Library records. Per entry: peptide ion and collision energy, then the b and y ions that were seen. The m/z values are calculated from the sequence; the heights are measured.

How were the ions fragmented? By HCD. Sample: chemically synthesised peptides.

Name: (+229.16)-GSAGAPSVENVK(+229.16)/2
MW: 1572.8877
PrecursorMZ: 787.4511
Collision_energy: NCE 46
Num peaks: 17
287.192 24 b1
374.224 39 b2
376.276 45 y1
445.261 40 b3
475.344 14 y2
502.282 100 b4
573.319 66 b5
589.387 14 y3
670.372 5 b6
718.430 8 y4
757.404 21 b7
817.498 3 y5
856.473 6 b8
904.530 2 y6
985.515 8 b9
1001.583 7 y7
1099.558 6 b10

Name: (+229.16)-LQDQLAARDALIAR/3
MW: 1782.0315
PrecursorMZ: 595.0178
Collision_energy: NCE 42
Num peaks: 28
175.119 100 y1
236.666 1 y4++
246.156 16 y2
343.254 34 b1
359.240 10 y3
407.748 1 y7++
471.313 29 b2
472.324 18 y4
478.785 3 y9++
535.327 3 y10++
543.361 48 y5
563.333 4 b8++
586.340 71 b3
599.357 28 y11++
620.846 29 b9++
656.365 25 b10++
656.870 26 y12++
658.388 21 y6
712.907 19 b11++
714.398 41 b4
720.900 3 y13++
769.449 5 b12++
804.967 5 b13++
827.482 9 b5
898.520 6 b6
969.557 3 b7
1240.685 2 b9
1424.806 2 b11

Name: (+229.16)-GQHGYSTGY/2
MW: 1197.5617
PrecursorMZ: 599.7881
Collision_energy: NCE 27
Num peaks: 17
182.081 17 y1
239.103 27 y2
305.169 81 b4++
340.150 18 y3
386.701 100 b5++
415.250 16 b2
427.182 13 y4
430.217 78 b6++
480.740 36 b7++
509.251 54 b8++
552.309 69 b3
609.331 53 b4
647.267 9 y6
772.394 81 b5
784.326 11 y7
859.426 35 b6
1017.495 6 b8

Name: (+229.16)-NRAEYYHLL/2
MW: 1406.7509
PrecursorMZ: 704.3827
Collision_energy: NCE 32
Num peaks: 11
245.186 4 y2
350.701 2 b4++
382.245 7 y3
432.232 4 b5++
513.764 16 b6++
582.293 100 b7++
638.835 31 b8++
700.394 4 b4
863.457 4 b5
1026.521 16 b6
1163.579 4 b7